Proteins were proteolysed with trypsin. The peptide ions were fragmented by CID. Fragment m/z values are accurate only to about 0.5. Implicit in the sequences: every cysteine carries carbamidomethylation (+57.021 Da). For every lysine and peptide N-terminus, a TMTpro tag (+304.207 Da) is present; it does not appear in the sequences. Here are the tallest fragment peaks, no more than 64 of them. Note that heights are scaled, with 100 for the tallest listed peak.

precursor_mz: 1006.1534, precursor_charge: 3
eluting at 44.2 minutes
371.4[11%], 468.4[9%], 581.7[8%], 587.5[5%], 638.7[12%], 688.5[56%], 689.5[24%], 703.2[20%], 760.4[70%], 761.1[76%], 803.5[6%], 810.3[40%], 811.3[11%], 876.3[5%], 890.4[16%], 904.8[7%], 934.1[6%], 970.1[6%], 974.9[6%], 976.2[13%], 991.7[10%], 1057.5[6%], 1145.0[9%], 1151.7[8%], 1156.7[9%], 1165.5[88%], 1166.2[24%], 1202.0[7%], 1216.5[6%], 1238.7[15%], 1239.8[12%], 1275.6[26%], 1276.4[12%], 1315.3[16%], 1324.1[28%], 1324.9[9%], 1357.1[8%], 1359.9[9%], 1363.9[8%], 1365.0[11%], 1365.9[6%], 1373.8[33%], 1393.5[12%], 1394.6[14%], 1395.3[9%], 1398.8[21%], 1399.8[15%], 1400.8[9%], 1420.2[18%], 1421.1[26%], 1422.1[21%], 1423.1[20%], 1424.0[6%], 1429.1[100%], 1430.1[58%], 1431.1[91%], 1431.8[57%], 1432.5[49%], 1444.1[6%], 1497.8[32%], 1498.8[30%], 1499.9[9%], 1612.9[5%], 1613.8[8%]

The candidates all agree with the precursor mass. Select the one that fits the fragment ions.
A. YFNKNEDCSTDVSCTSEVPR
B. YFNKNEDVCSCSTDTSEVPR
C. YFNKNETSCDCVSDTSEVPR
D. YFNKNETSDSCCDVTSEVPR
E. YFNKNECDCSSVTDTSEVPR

Pick B, YFNKNEDVCSCSTDTSEVPR. The b and y ion matches total 16 for A, 23 for B, 15 for C, 12 for D and 15 for E.

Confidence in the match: almost certain
Fragment matches:
| m/z | ion |
|---|---|
| 371.4 | y3 |
| 468.4 | b1 |
| 581.7 | b4++ |
| 638.7 | b5++ |
| 688.5 | y6 |
| 689.5 | y6 13C |
| 703.2 | b6++ |
| 760.4 | b7++ |
| 803.5 | y7 |
| 810.3 | b8++ |
| 890.4 | b9++ |
| 904.8 | y8 |
| 991.7 | y9 |
| 1057.5 | b12++ |
| 1145.0 | y17++ |
| 1151.7 | y10 |
| 1202.0 | y18++ |
| 1238.7 | y11 |
| 1239.8 | y11 13C |
| 1275.6 | y19++ or b5 |
| 1398.8 | y12 |
| 1399.8 | y12 13C |
| 1497.8 | y13 |
| 1498.8 | y13 13C |
| 1612.9 | y14 |